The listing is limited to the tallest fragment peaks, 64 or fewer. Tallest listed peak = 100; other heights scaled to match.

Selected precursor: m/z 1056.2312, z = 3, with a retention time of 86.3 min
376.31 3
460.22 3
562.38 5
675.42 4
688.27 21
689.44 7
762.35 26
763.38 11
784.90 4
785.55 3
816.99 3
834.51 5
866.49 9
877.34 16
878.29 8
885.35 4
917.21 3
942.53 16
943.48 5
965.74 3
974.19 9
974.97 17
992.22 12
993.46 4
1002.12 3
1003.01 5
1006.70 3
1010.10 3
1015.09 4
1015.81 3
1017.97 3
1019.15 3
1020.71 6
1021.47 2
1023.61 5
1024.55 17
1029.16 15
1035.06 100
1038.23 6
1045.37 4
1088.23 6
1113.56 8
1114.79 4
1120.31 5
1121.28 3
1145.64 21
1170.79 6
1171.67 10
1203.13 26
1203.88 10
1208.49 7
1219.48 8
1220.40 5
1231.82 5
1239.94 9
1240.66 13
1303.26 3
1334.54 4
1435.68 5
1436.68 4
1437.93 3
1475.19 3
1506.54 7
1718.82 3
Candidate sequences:
#1 [+229.1629]-TEIDK[+229.1629]PSQM[+15.9949]QVTDVQDN[+0.9840]SISVK[+229.1629] (very likely)
#2 [+229.1629]-TEIDK[+229.1629]P[+15.9949]SQMQVTDVQDN[+0.9840]SISVK[+229.1629] (long shot)
Molecular formula: C126[13C]12H231N30[15N]3O48S; Mass error: +1.1 ppm; Bonds covered: 12 of 21; Source protein: Fibronectin (FN1, P02751); Neutral mass: 3165.672 Da
Annotated peaks for the leading candidate: y4 at 675.42, y5 at 762.35, y6 at 877.34, y7 at 992.22, y8 at 1120.31, y9 at 1219.48, y10 at 1334.54, y11 at 1435.68, y18^2 at 1239.94, b2 at 460.22, b4 at 688.27, b5 at 1045.37, b10^2 at 816.99, b11^2 at 866.49, b13^2 at 974.97, b16^2 at 1145.64, b17^2 at 1203.13, b4 13C at 689.44, y5 13C at 763.38, y6 13C at 878.29, y8 13C at 1121.28, y9 13C at 1220.40, y11 13C at 1436.68

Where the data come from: Source organism: Homo sapiens. Sample conditions: run type: fraction series; material: hiPSC-derived pancreatic endocrine cells and adult pancreatic islets (mixed in TMT pool); extract: basic pH reversed-phase peptide fraction. The proteins were cleaved with trypsin. Fragmentation by CID; spectra measured on Orbitrap Fusion. Fragment masses are of low resolution, good to about 0.5 m/z.